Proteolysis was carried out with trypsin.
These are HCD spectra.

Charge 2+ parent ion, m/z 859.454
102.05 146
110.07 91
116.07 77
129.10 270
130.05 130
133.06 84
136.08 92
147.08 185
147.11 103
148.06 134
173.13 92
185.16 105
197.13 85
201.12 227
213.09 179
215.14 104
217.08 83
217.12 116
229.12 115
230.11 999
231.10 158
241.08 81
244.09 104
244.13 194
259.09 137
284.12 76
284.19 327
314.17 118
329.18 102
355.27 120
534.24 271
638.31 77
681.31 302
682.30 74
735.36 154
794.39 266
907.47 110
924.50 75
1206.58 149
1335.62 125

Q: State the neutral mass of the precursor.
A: By the relation M = (m/z − 1.00728) × 2, M is 1716.893 Da.

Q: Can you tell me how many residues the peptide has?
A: A total of 15 residues.

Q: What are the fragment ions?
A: 148.06 (y1) | 534.24 (y4) | 681.31 (y5) | 794.39 (y6) | 907.47 (y7) | 1206.58 (y10) | 1335.62 (y11) | 284.19 (b3) | 924.50 (b9) | 130.05 (y1-H2O) | 259.09 (y2-H2O) | 102.05 (E immonium)

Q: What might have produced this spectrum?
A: LGLVEGNQIIFKEEE
Confidence: confident

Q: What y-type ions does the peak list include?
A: y1, y4, y5, y6, y7, y10 and y11.